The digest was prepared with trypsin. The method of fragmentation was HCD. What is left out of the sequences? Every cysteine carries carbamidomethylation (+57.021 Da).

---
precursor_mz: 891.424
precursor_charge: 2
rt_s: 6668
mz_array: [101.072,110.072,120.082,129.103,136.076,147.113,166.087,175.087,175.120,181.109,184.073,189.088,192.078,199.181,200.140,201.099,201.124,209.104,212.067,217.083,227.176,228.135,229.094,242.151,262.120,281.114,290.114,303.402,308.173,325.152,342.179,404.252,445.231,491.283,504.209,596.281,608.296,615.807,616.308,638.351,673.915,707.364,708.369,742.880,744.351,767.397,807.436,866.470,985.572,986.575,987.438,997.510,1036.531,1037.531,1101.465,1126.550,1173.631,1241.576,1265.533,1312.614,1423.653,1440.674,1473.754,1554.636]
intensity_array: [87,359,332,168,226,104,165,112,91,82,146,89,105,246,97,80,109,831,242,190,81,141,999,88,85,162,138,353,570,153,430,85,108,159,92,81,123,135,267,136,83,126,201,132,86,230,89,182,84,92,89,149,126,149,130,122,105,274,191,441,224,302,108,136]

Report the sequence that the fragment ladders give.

For the precursor at m/z 891.424 in charge state 2+, the neutral mass is 1780.833 Da.

We read the y series from the C-terminus, starting from water plus a proton (19.018):
y1 147.113: +128.095 = K
y 404.252: +257.139 = a gap (could be E + K, or R + T, in either order)
y 491.283: +87.031 = S
y 638.351: +147.068 = F
y 767.397: +129.046 = E
y 866.470: +99.073 = V
y 997.510: +131.040 = M
y 1126.550: +129.040 = E
y 1241.576: +115.026 = D
y 1312.614: +71.038 = A
y 1440.674: +128.060 = Q
Delta (MH+ - last y): 341.17 = a gap (residues unknown)

b series | from N-terminus | start H+ (1.007):
b2 229.094: +228.087 = a gap (could be M + P, or N + N, in either order)
b3 342.179: +113.085 = L/I

Putting the steps together: (228.087 Da)LQADEMVEFS(257.139 Da)K. This is not a full sequence. Mass does not tell L from I, so L stands for either.

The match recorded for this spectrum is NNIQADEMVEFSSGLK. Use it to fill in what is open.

NN accounts for the 228.087 gap (calc. 228.086).
SGL accounts for the 257.139 gap (calc. 257.138).
Whole peptide: calculated 1780.830 Da, measured 1780.833.

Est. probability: 99%
Ion assignments: 229.094 (b2); 1312.614 (y12); 342.179 (b3); 120.082 (F immonium); 1440.674 (y13); 1241.576 (y11); 212.067 (b2-NH3); 767.397 (y7); 1423.653 (y13-NH3); 866.470 (y8); 129.103 (y1-H2O); 491.283 (y5); 325.152 (b3-NH3); 997.510 (y9); 638.351 (y6); 1126.550 (y10); 147.113 (y1); 101.072 (Q immonium); 404.252 (y4); 201.099 (a2)